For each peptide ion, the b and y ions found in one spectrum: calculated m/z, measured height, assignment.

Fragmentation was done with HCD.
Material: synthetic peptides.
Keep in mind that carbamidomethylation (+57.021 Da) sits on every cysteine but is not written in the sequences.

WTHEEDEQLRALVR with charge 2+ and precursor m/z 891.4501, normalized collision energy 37
175.119,100.0% (y1)
425.193,22.1% (b3)
428.280,6.9% (y7++)
458.309,25.8% (y4)
492.801,34.9% (y8++)
550.315,7.7% (y9++)
554.236,6.7% (b4)
614.836,7.5% (y10++)
683.278,6.0% (b5)
698.318,7.8% (b11++)
747.887,42.2% (y12++)
798.410,17.5% (y13++)
984.595,26.8% (y8)
1607.781,7.6% (b13)

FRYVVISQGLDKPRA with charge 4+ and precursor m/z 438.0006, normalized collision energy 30
304.177,14.9% (b2)
343.209,19.1% (y3)
442.751,9.2% (y8++)
467.240,26.3% (b3)
471.304,25.3% (y4)
486.267,100.0% (y9++)
542.809,55.1% (y10++)
566.309,76.0% (b4)
586.331,20.1% (y5)
592.343,8.5% (y11++)
665.377,50.7% (b5)
699.415,8.5% (y6)
756.436,48.7% (y7)
971.527,7.2% (y9)

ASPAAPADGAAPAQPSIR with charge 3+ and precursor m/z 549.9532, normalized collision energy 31
159.076,7.9% (b2)
175.119,9.2% (y1)
236.648,1.7% (y4++)
256.129,3.1% (b3)
327.166,8.4% (b4)
375.235,4.4% (y3)
384.722,66.7% (y7++)
398.203,9.3% (b5)
420.240,7.1% (y8++)
472.288,69.4% (y4)
600.346,22.5% (y5)
625.828,10.8% (y13++)
661.347,4.2% (y14++)
671.383,14.5% (y6)
681.320,7.1% (b8)
738.342,14.8% (b9)
745.392,2.4% (y16++)
768.436,100.0% (y7)
809.379,9.1% (b10)
839.473,10.7% (y8)
880.416,6.7% (b11)
910.510,2.0% (y9)
967.532,5.3% (y10)
1082.559,2.8% (y11)
1250.649,2.4% (y13)

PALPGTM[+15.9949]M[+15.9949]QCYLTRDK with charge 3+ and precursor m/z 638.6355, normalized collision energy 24
147.113,1.4% (y1)
169.097,40.5% (b2)
262.140,0.3% (y2)
282.181,28.0% (b3)
379.234,0.9% (b4)
418.241,0.6% (y3)
436.255,0.4% (b5)
478.237,0.3% (y7++)
519.289,1.5% (y4)
542.266,0.4% (y8++)
615.784,0.6% (y9++)
632.373,0.9% (y5)
684.339,0.4% (b7)
689.302,0.7% (y10++)
739.825,0.9% (y11++)
768.336,4.2% (y12++)
795.436,1.2% (y6)
816.863,100.0% (y13++)
873.405,17.3% (y14++)
884.397,0.7% (b15++)
908.923,7.6% (y15++)
955.467,1.1% (y7)
1083.525,0.5% (y8)

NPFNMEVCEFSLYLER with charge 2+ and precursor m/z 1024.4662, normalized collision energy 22
175.119,10.3% (y1)
212.103,6.9% (b2)
304.162,9.5% (y2)
359.171,14.9% (b3)
417.246,26.9% (y3)
473.214,10.8% (b4)
580.309,35.3% (y4)
604.255,13.4% (b5)
733.297,26.4% (b6)
918.918,42.7% (y14++)
927.493,10.5% (y7)
967.445,82.3% (y15++)
1056.536,16.0% (y8)
1216.567,100.0% (y9)
1315.635,34.7% (y10)
1444.678,50.7% (y11)
1575.718,37.9% (y12)
1689.761,37.1% (y13)

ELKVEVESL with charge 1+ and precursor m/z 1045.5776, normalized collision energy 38
132.102,5.8% (y1)
219.134,10.4% (y2)
243.134,22.3% (b2)
371.229,27.5% (b3)
470.297,100.0% (b4)
599.340,48.4% (b5)

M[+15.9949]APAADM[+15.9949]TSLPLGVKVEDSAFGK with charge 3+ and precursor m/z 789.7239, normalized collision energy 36
147.113,13.5% (y1)
204.134,60.7% (y2)
219.080,49.5% (b2)
316.133,18.1% (b3)
351.203,45.9% (y3)
387.170,3.7% (b4)
422.240,11.6% (y4)
490.756,5.9% (y9++)
509.272,34.9% (y5)
568.801,4.4% (y11++)
573.234,3.6% (b6)
624.299,17.1% (y6)
673.869,58.5% (y13++)
730.411,4.6% (y14++)
753.341,30.3% (y7)
773.927,12.0% (y15++)
824.451,13.2% (y16++)
852.410,45.1% (y8)
980.505,48.5% (y9)
1075.046,11.3% (y21++)
1136.595,37.5% (y11)
1249.679,10.8% (y12)
1346.731,100.0% (y13)
1459.816,4.5% (y14)
1546.848,5.5% (y15)

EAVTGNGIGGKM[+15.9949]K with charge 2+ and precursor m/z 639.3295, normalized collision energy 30
147.113,10.4% (y1)
201.087,86.0% (b2)
294.148,15.9% (y2)
300.155,27.3% (b3)
353.699,1.4% (y7++)
401.203,10.5% (b4)
439.232,9.3% (y9++)
479.265,9.7% (y4)
489.755,49.6% (y10++)
536.286,45.8% (y5)
539.290,41.6% (y11++)
572.267,3.0% (b6)
574.808,13.6% (y12++)
629.289,2.2% (b7)
649.370,7.3% (y6)
706.392,22.4% (y7)
742.373,2.7% (b8)
799.394,1.7% (b9)
820.435,18.2% (y8)
877.456,67.4% (y9)
978.504,100.0% (y10)
1077.572,15.7% (y11)
1131.546,2.3% (b12)

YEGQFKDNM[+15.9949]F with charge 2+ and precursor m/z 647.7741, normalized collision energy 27
166.086,9.8% (y1)
293.113,81.2% (b2)
313.122,10.4% (y2)
350.135,10.9% (b3)
427.165,2.7% (y3)
473.210,0.7% (y7++)
478.193,11.5% (b4)
491.717,5.7% (b8++)
501.721,1.7% (y8++)
542.192,1.5% (y4)
565.235,12.1% (b9++)
566.242,2.8% (y9++)
625.262,7.0% (b5)
670.286,21.5% (y5)
753.357,7.7% (b6)
817.355,39.4% (y6)
868.384,4.5% (b7)
945.413,5.6% (y7)
982.427,12.3% (b8)
1002.435,100.0% (y8)
1129.462,4.5% (b9)
1131.478,13.5% (y9)